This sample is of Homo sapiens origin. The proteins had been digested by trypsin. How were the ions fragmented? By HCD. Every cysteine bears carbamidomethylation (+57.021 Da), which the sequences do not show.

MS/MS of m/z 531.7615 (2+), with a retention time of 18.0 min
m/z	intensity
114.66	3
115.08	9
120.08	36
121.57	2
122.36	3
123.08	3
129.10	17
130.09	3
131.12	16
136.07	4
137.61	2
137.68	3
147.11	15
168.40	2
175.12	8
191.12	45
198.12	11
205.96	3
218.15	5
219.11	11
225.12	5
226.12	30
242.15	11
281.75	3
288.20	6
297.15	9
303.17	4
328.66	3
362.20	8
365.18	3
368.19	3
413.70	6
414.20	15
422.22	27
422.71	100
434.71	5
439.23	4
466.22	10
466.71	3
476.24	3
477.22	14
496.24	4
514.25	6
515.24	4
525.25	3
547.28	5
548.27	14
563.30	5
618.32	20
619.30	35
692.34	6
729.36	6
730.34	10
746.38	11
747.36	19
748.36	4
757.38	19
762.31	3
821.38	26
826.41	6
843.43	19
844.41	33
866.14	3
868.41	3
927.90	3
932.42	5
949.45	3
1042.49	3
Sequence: AFPQAAN[+0.9840]GSAK - very high
PTMs: deamidation on N7; Error: -5.4 ppm; Explained intensity: 61%; Measured neutral mass: 1061.508 Da
Annotated peaks: imm. F at 120.08 | y1-H2O at 129.10 | y1-NH3 at 130.09 | y1 at 147.11 | a2 at 191.12 | int PQ-CO at 198.12 | y2 at 218.15 | b2 at 219.11 | int PQ at 226.12 | int PQA at 297.15 | y4 at 362.20 | y8-H2O^2 at 365.18 | int PQAA at 368.19 | y9-H2O^2 at 413.70 | y9-NH3^2 at 414.20 | y9^2 at 422.71 | y5 at 477.22 | y10^2 at 496.24 | y6 at 548.27 | y7 at 619.30 | y8-H2O at 729.36 | y8-NH3 at 730.34 | y8 at 747.36 | y9-H2O at 826.41 | y9 at 844.41